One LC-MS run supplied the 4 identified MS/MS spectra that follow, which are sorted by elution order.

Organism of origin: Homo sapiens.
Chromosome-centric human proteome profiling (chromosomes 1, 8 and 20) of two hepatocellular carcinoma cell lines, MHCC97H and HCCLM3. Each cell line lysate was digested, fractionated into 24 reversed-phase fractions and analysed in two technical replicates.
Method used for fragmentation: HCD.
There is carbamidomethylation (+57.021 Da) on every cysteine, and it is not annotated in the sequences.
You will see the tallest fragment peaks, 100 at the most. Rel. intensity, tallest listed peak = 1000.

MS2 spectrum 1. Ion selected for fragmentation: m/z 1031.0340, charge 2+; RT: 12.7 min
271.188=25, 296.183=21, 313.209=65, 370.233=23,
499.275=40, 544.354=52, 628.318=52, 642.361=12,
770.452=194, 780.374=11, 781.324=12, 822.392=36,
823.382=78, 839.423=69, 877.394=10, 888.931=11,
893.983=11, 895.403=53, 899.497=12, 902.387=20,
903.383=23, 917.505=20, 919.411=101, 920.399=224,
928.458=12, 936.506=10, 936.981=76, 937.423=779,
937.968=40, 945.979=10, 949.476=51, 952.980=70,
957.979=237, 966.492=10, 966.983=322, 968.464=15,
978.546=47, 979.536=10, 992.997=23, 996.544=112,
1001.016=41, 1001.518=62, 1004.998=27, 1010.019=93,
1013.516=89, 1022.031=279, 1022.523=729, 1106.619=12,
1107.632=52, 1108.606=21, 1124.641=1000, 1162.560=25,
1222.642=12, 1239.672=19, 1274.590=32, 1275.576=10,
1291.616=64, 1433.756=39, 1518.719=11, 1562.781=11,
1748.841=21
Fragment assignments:
mz,ion
544.354,y4
770.452,y6
899.497,y7
1124.641,y9
1239.672,y10
1433.756,y12
1562.781,y13
1748.841,y15
952.980,y16 2+
313.209,b2
370.233,b3
499.275,b4
628.318,b5
822.392,b7
937.423,b8
1162.560,b10
1291.616,b11
823.382,b14 2+
957.979,b16 2+
1106.619,y9-H2O
1107.632,y9-NH3
1222.642,y10-NH3
296.183,b2-NH3
919.411,b8-H2O
920.399,b8-NH3
1274.590,b11-NH3
949.476,b16-NH3 2+
1022.031,parent-H2O 2+
1022.523,parent-NH3 2+
Sequences that fit:
  RRGEEGHDPKEPEQLRK: very strong, 99%
PTMs: none
Theoretical neutral mass: 2060.0511 Da
Matched intensity: 77%

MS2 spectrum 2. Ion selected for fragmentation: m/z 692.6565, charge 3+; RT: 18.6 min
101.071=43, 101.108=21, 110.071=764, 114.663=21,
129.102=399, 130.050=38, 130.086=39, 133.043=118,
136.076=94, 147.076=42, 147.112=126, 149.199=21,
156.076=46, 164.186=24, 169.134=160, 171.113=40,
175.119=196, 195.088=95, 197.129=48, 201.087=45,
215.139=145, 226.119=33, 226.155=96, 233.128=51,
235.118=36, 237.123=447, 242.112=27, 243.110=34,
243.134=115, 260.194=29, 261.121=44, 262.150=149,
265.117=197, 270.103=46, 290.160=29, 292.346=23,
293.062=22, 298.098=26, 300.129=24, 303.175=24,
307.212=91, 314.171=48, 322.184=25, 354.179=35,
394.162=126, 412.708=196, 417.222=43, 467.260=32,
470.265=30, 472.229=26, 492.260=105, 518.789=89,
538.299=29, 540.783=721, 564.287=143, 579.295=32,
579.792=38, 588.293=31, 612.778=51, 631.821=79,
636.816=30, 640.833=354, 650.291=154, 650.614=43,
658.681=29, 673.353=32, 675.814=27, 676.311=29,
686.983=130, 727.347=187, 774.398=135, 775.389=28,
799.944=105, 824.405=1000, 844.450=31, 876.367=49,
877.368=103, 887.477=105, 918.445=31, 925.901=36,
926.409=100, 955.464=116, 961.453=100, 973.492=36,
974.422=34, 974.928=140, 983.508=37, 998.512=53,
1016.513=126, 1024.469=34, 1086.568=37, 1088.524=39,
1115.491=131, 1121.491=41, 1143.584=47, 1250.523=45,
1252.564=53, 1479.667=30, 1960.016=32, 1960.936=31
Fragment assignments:
mz,ion
175.119,y1
303.175,y2
417.222,y3
564.287,y4
824.405,y6
412.708,y6 2+
961.453,y7
1121.491,y8
1250.523,y9
876.367,y13 2+
925.901,y14 2+
974.422,y15 2+
226.155,b2
243.134,b4 2+
727.347,b6
955.464,b8
1115.491,b9
1252.564,b10
307.212,b3-H2O
101.108,a1
686.983,parent-NH3 3+
650.291,int PYFNQ
101.071,immonium Q
110.071,immonium H
133.043,immonium C(cam)
136.076,immonium Y
Sequences that fit:
  KPVCNQVECHPYFNQR: very strong, 99%
PTMs: only the fixed ones
Theoretical neutral mass: 2074.9465 Da
Matched intensity: 41%

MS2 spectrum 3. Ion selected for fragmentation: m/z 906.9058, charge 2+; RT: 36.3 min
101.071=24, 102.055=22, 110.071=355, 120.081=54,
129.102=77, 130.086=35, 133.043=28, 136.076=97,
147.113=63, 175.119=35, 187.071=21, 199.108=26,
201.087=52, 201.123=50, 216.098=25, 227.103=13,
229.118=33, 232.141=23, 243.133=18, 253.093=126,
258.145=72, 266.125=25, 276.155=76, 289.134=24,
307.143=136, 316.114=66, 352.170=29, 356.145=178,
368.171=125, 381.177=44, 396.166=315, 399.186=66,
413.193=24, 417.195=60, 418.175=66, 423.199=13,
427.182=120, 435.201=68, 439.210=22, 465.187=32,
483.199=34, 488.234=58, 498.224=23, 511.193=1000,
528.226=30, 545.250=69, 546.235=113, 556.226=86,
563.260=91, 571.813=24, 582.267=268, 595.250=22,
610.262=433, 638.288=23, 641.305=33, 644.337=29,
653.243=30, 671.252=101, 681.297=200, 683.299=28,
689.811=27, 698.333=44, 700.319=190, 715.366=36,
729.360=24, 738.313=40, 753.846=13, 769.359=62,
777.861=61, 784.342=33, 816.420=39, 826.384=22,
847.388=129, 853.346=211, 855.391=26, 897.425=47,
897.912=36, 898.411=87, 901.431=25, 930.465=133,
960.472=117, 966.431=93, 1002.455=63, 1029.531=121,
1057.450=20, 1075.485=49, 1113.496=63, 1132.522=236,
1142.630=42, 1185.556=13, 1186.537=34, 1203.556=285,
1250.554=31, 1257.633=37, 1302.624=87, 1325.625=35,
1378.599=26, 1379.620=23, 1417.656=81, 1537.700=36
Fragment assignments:
mz,ion
147.113,y1
307.143,y2
435.201,y3
563.260,y4
700.319,y5
847.388,y6
960.472,y7
1132.522,y9
1203.556,y10
1302.624,y11
1417.656,y12
777.861,y13 2+
396.166,b3
511.193,b4
610.262,b5
681.297,b6
738.313,b7
853.346,b8
427.182,b8 2+
966.431,b9
1113.496,b10
1250.554,b11
689.811,b12 2+
753.846,b13 2+
129.102,y1-H2O
130.086,y1-NH3
289.134,y2-H2O
418.175,y3-NH3
545.250,y4-H2O
546.235,y4-NH3
1185.556,y10-H2O
1186.537,y10-NH3
368.171,a3
483.199,a4
582.267,a5
897.912,parent-H2O 2+
201.123,int DI-CO
229.118,int DI
253.093,int HD
266.125,int HQ
413.193,int FHQ
423.199,int HDVA
101.071,immonium Q
110.071,immonium H
120.081,immonium F
133.043,immonium C(cam)
Sequences that fit:
  [Gln->pyro-Glu]-QFHDVAGDIFHQQCK: strong, 90%
PTMs: cyclisation to pyroglutamate on the N-terminus
Theoretical neutral mass: 1811.8050 Da
Matched intensity: 70%

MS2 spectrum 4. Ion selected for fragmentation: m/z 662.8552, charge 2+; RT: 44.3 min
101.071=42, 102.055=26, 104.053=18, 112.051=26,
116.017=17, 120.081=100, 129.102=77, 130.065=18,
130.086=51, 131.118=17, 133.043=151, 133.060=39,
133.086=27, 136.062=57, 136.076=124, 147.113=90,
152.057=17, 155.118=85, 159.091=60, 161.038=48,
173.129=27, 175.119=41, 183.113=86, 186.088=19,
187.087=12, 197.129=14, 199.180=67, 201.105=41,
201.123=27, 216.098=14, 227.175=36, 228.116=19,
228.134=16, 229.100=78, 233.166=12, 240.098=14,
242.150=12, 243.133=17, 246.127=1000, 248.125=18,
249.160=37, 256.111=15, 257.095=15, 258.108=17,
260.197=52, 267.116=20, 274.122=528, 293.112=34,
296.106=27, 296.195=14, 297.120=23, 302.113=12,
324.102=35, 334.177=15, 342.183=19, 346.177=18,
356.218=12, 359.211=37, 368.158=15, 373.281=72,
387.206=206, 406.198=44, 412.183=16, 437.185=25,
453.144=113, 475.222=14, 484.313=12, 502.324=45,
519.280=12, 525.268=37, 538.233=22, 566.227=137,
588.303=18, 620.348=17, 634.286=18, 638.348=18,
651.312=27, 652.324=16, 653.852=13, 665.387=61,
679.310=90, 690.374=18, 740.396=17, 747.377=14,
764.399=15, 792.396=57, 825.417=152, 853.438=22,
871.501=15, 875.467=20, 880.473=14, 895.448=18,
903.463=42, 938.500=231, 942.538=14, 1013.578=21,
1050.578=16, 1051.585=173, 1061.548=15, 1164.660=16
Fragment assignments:
mz,ion
147.113,y1
260.197,y2
373.281,y3
502.324,y4
665.387,y5
825.417,y6
938.500,y7
1051.585,y8
1164.660,y9
274.122,b2
387.206,b3
129.102,y1-H2O
130.086,y1-NH3
484.313,y4-H2O
256.111,b2-H2O
133.043,a1
246.127,a2
359.211,a3
653.852,parent-H2O 2+
199.180,int LI-CO
227.175,int LI
243.133,int EL
293.112,int YE
296.106,int CY-CO
324.102,int CY
356.218,int ELL
406.198,int YEL
437.185,int LCY
453.144,int CYE
519.280,int YELL
566.227,int LCYE
102.055,immonium E
136.076,immonium Y
Sequences that fit:
  CLILCYELLK: very strong, 99%
PTMs: only the fixed ones
Theoretical neutral mass: 1323.6931 Da
Matched intensity: 67%